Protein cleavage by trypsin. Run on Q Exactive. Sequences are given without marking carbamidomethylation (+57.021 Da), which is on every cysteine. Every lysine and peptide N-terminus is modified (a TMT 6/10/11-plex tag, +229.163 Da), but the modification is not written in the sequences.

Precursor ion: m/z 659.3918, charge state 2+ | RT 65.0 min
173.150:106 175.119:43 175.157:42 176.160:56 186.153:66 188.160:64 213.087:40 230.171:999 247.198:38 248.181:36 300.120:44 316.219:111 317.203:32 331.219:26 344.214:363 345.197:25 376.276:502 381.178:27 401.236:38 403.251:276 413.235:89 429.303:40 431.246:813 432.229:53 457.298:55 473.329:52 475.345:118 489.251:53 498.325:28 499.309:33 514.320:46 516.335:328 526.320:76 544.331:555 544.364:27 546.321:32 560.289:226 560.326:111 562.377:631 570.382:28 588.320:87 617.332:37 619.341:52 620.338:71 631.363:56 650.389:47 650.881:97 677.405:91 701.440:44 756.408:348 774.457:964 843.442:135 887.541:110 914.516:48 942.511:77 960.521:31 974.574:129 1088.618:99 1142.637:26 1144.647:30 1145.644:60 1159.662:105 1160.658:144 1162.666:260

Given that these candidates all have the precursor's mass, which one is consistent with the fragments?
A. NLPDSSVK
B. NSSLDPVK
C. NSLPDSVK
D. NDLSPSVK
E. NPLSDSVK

Chosen: C (NSLPDSVK). Counting the matched b and y ions gives 10 for A, 9 for B, 13 for C, 8 for D and 9 for E.

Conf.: very high
Ion assignments: internal PD (213.087); tag ion (230.171); internal PDS (300.120); a1 (316.219); b1 (344.214); y1 (376.276); a2 (403.251); b2-H2O (413.235); b2 (431.246); y2 (475.345); a3 (516.335); b3-H2O (526.320); b3 (544.331); y3-H2O (544.364); y3 (562.377); p-H2O 2+ (650.389); p-NH3 2+ (650.881); y4 (677.405); b5 (756.408); y5 (774.457); b6 (843.442); y6 (887.541); a7 (914.516); b7 (942.511); y7 (974.574)